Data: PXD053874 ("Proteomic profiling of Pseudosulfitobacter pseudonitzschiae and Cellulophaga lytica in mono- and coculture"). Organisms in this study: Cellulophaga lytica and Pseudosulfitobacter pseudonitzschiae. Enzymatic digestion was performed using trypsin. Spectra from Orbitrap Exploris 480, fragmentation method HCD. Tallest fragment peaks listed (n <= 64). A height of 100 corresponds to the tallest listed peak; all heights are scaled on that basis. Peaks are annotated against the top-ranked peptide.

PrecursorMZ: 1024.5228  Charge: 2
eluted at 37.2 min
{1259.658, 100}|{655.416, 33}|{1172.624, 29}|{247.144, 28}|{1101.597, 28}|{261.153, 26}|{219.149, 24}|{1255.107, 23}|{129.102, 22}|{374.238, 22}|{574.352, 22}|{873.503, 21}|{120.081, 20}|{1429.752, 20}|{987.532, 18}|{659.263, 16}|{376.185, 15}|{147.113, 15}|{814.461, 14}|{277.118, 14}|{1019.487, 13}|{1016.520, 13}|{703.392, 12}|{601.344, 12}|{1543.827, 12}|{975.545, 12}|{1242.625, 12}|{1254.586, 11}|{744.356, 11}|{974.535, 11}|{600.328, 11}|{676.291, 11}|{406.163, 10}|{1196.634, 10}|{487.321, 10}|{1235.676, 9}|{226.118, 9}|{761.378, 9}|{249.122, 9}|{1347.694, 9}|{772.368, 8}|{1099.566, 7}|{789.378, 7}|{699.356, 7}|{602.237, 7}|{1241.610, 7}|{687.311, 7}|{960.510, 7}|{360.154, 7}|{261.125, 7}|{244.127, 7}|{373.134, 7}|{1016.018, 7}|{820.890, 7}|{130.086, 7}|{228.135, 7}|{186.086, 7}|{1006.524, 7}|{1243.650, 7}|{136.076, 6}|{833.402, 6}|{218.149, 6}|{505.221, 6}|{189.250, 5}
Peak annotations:
m/z 147.113: y1 +K
m/z 261.153: y2 +N
m/z 374.238: y3 +L
m/z 487.321: y4 +L
m/z 574.352: y5 +S
m/z 703.392: y6 +E
m/z 873.503: y8 +GL
m/z 987.532: y9 +N
m/z 1101.597: y10 +N
m/z 1172.624: y11 +A
m/z 1259.658: y12 +S
m/z 1429.752: y14 +GI
m/z 1543.827: y15 +N
m/z 247.144: b2 +VF
m/z 376.185: b3 +E
m/z 505.221: b4 +E
m/z 676.291: b6 +NG
m/z 789.378: b7 +I
m/z 129.102: y1-H2O
m/z 130.086: y1-NH3
m/z 244.127: y2-NH3
m/z 1242.625: y12-NH3
m/z 602.237: b5-NH3
m/z 659.263: b6-NH3
m/z 219.149: a2
m/z 761.378: a7
m/z 1016.018: precursor-NH3^2
m/z 186.086: AN internal
m/z 228.135: LN internal
m/z 249.122: FE-CO internal
m/z 277.118: FE internal
m/z 373.134: EEN internal
m/z 120.081: imm. F
m/z 1016.520: precursor-NH3^2+i
Best match: VFEENGISANNGLESLLNK (99%)
Modifications: none; Error: +4.3 ppm; Explained intensity: 66%; Bonds covered: 16 of 18; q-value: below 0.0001; Source protein: Isocitrate dehydrogenase [NADP] (Celly_0015, F0RFA8); Position in protein: 283-301; Species: Cellulophaga lytica; Precursor neutral mass: 2047.031 Da